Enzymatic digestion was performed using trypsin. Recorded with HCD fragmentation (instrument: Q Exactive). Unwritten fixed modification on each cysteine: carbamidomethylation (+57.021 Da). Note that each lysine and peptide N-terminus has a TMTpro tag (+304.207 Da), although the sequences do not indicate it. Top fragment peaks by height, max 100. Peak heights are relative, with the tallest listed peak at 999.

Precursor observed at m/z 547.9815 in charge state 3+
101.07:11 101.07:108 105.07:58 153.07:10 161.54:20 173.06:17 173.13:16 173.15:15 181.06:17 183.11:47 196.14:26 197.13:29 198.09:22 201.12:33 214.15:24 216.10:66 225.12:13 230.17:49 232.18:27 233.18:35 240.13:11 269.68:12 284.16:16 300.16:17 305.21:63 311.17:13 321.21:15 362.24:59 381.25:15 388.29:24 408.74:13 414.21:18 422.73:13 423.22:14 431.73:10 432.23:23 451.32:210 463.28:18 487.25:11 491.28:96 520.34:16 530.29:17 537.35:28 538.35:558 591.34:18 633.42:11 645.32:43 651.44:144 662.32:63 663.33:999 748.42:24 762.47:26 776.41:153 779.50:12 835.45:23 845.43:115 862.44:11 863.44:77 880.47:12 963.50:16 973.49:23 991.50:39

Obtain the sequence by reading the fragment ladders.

The precursor ion (m/z 547.9815, charge 3+) has a neutral mass of 1640.923 Da.

y ions: C-terminus first, starting mass water plus a proton (19.018):
y1 451.32: +432.30 = K(+304.21)
y2 538.35: +87.03 = S
y3 651.44: +113.09 = L/I
y4 779.50: +128.06 = Q
Interval from the last y ion to the full peptide (MH+): 862.43 = a gap, left open

Series: b; read from: N-terminus; start: a proton (1.007):
b1 362.24: +361.23 = G with the terminal +304.21
b2 491.28: +129.04 = E
b4 663.33: +172.05 = a gap consistent with D + G
b5 776.41: +113.08 = L/I
b6 863.44: +87.03 = S
b7 991.50: +128.06 = Q
How far from the last b ion to MH+ minus water? 632.42 = a gap, left open

That gives GE[172.05 Da]LSQLSK; these steps do not settle the rest. L is written for L/I.

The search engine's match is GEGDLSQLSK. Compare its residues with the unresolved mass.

The gap of 172.05 is GD, calculated 172.048.
The whole peptide comes to 1640.923 Da, against 1640.923 measured.

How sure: 0.99
Labelled peaks:
  451.32 y1
  538.35 y2
  269.68 y2++
  651.44 y3
  779.50 y4
  362.24 b1
  491.28 b2
  663.33 b4
  776.41 b5
  863.44 b6
  991.50 b7
  520.34 y2-H2O
  633.42 y3-H2O
  762.47 y4-NH3
  381.25 y4-H2O++
  530.29 b3-H2O
  645.32 b4-H2O
  845.43 b6-H2O
  973.49 b7-H2O
  463.28 a2
  748.42 a5
  835.45 a6
  963.50 a7
  173.06 GD internal
  173.13 LS-CO internal
  183.11 LS-H2O internal
  198.09 SQ-H2O internal
  201.12 LS internal
  216.10 SQ internal
  101.07 imm Q
  305.21 cleaved tag